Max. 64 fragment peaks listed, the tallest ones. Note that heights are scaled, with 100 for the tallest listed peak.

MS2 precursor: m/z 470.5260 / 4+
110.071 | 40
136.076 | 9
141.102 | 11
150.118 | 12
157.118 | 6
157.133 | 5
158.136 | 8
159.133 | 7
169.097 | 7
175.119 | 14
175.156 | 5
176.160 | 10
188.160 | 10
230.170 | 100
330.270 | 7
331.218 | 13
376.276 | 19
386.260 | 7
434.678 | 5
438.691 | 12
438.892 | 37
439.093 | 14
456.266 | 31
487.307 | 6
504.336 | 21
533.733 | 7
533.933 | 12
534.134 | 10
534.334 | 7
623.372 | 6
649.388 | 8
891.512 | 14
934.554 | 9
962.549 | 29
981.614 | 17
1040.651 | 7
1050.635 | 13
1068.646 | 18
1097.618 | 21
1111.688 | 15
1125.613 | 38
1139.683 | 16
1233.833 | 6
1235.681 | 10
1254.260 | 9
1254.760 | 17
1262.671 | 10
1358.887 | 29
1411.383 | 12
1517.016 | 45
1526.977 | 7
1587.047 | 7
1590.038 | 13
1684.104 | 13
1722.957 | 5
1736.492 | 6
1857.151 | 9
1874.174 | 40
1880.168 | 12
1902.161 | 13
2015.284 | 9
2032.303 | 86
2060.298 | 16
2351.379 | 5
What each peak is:
* 110.071 = immonium H
* 136.076 = immonium Y
* 230.170 = intact tag
* 376.276 = y1
* 487.307 = y2-NH3
* 504.336 = y2
* 891.512 = b4
* 934.554 = a5
* 962.549 = b5
* 1097.618 = a6
* 1125.613 = b6
* 1262.671 = b7
Proposed peptide: (tmt)-C(cam)GSK(tmt)AYHLQK(tmt)
Match confidence: confident
Not ruled out: n/a
Elemental formula: C75[13C]12H142N19[15N]3O21S; Share of listed intensity explained: 30%; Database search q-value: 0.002; Protein match: Large ribosomal subunit protein eL37 (RPL37, P61927); Taxon: Homo sapiens

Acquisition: The origin of the sample is Homo sapiens. Sorted SFTPCtdTomato+ iAEC2s on day 113; guanidinium lysis, trypsin digestion, TMT-11plex labelling, high-pH reverse-phase fractionation into 12 fractions, Fe-NTA phosphopeptide enrichment; nanoLC-MS/MS on Q Exactive HF-X with HCD. Experimental condition: strain: SPC2 induced pluripotent stem cell line; material: iPSC-derived alveolar epithelial type 2 cells; time: day 113 of differentiation; medium: CK+DCI medium, 3D Matrigel alveolospheres. The protease used was trypsin. Spectra from Q Exactive HF-X. Where isotope peaks gave a fragment's charge, it was converted to its singly charged m/z.